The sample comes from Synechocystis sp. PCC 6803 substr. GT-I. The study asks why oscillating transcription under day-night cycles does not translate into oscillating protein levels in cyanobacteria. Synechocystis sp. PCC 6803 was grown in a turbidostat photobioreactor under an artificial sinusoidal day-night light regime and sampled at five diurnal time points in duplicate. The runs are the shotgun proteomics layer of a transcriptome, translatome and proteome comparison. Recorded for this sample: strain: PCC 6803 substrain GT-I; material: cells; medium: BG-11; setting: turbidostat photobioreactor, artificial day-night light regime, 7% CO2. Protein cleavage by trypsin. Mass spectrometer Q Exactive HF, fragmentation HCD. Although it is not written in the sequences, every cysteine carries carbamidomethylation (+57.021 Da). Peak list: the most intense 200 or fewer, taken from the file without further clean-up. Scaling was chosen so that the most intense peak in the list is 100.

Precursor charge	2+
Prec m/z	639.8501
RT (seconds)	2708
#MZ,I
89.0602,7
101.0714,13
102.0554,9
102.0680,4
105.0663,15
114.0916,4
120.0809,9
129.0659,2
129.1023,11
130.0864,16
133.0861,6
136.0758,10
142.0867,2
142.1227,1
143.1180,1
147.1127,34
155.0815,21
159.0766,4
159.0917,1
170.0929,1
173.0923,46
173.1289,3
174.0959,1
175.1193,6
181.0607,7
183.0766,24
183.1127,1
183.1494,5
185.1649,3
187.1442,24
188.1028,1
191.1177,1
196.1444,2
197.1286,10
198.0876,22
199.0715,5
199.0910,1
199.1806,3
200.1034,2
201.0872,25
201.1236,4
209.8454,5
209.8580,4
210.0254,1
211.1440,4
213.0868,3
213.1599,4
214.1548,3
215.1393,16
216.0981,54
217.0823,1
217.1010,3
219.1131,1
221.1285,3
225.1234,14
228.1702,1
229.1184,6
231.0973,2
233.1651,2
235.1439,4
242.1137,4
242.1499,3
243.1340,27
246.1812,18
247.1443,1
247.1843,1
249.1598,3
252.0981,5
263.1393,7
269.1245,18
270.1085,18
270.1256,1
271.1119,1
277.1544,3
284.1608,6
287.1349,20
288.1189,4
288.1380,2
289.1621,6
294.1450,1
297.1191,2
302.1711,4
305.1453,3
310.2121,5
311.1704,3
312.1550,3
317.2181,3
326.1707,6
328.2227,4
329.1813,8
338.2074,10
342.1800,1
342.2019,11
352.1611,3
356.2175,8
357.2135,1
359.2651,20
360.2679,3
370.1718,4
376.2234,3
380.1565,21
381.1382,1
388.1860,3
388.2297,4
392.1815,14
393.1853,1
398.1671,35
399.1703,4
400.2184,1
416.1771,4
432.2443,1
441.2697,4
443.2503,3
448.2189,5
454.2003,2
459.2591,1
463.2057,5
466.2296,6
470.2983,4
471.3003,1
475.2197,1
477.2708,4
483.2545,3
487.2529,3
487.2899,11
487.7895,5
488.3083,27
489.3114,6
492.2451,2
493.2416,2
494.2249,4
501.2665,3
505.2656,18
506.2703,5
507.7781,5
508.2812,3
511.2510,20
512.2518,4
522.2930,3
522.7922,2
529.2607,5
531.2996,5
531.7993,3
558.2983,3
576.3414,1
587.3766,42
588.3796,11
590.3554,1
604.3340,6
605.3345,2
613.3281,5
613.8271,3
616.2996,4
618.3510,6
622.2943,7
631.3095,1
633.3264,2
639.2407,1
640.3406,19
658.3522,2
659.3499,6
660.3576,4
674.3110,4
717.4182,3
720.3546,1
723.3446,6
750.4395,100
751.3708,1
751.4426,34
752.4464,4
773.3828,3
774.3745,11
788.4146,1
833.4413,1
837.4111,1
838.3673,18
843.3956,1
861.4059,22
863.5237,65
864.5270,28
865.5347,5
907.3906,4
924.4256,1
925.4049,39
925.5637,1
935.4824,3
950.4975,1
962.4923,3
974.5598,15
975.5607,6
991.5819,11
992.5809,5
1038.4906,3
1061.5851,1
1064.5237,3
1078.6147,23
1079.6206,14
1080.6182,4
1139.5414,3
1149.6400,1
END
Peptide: EASQLYVELVK
Match confidence: 0.99
Modifications: none
Chemical formula: C58H95N13O19
Monoisotopic mass: 1277.6867 Da
Mass error: -0.8 ppm
Share of listed intensity explained: 66%
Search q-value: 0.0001
Fragment matches: 101.0714 [Q immonium], 102.0554 [a1], 129.1023 [y1-H2O], 130.0864 [y1-NH3], 136.0758 [Y immonium], 147.1127 [y1], 159.0766 [internal-AS], 173.0923 [a2], 174.0959 [a2 13C], 183.0766 [b2-H2O], 185.1649 [internal-LV-CO], 188.1028 [internal-SQ-CO], 198.0876 [internal-SQ-H2O], 199.0910 [internal-SQ-H2O 13C], 201.0872 [b2], 201.1236 [internal-VE-CO], 213.1599 [internal-LV], 214.1548 [internal-QL-CO], 215.1393 [internal-EL-CO], 216.0981 [internal-SQ], 217.1010 [internal-SQ 13C], 225.1234 [internal-EL-H2O], 228.1702 [y2-H2O], 229.1184 [internal-VE], 235.1439 [internal-YV-CO], 242.1499 [internal-QL], 243.1340 [internal-EL], 246.1812 [y2], 247.1843 [y2 13C], 249.1598 [internal-LY-CO], 263.1393 [internal-YV], 269.1245 [internal-ASQ-H2O], 270.1085 [b3-H2O], 270.1256 [internal-ASQ-H2O 13C], 271.1119 [b3-H2O 13C], 277.1544 [internal-LY], 287.1349 [internal-ASQ], 288.1189 [b3], 288.1380 [internal-ASQ 13C], 311.1704 [internal-SQL-H2O], 329.1813 [internal-SQL], 342.2019 [internal-VEL], 359.2651 [y3], 360.2679 [y3 13C], 376.2234 [internal-LYV], 392.1815 [internal-YVE], 393.1853 [internal-YVE 13C], 398.1671 [b4-H2O], 399.1703 [b4-H2O 13C], 400.2184 [internal-ASQL], 416.1771 [b4], 441.2697 [internal-VELV], 470.2983 [y4-H2O], 471.3003 [y4-H2O 13C], 487.2899 [y8-H2O^2+], 487.7895 [y8-H2O^2+ 13C], 488.3083 [y4], 489.3114 [y4 13C], 492.2451 [internal-SQLY], 501.2665 [a5], 505.2656 [internal-LYVE], 506.2703 [internal-LYVE 13C], 511.2510 [b5-H2O], 512.2518 [b5-H2O 13C], 529.2607 [b5], 531.2996 [y9-NH3^2+], 531.7993 [y9-NH3^2+ 13C], 587.3766 [y5], 588.3796 [y5 13C], 674.3110 [b6-H2O], 750.4395 [y6], 751.4426 [y6 13C], 752.4464 [y6 13C2], 773.3828 [b7-H2O], 863.5237 [y7], 864.5270 [y7 13C], 865.5347 [y7 13C2], 974.5598 [y8-NH3], 975.5607 [y8-NH3 13C], 991.5819 [y8], 992.5809 [y8 13C], 1061.5851 [y9-NH3], 1078.6147 [y9], 1079.6206 [y9 13C], 1080.6182 [y9 13C2]